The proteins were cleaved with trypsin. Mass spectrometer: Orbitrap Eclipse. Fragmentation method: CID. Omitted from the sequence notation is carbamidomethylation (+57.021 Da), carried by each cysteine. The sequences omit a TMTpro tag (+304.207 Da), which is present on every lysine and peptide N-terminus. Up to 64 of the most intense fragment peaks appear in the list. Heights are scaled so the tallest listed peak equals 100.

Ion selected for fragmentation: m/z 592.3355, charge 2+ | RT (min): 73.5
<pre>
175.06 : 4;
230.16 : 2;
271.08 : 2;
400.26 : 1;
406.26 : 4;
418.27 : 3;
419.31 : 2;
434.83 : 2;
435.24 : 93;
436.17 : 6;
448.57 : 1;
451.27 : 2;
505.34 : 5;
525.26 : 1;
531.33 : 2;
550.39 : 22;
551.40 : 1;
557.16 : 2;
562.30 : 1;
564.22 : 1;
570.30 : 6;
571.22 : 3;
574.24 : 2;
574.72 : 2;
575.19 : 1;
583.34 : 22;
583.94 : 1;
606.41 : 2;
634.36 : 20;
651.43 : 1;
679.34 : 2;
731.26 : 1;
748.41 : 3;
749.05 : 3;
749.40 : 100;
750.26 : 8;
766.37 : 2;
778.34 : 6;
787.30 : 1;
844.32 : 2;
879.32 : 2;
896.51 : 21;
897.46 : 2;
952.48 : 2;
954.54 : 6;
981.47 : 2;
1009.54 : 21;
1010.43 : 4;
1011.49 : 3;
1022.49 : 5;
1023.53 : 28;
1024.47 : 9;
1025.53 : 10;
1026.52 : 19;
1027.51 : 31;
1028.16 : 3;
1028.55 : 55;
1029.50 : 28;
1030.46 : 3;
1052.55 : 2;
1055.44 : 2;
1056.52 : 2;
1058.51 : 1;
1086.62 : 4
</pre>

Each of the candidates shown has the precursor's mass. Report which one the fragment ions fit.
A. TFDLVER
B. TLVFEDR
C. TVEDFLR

TVEDFLR, labeled C. Matched b and y ions per candidate: 2 for A, 2 for B and 6 for C.

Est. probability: 99%
What each peak is: b1 406.26; b2 505.34; prec-H2O++ 583.34; b3 634.36; y5 679.34; b4 749.40; b6 1009.54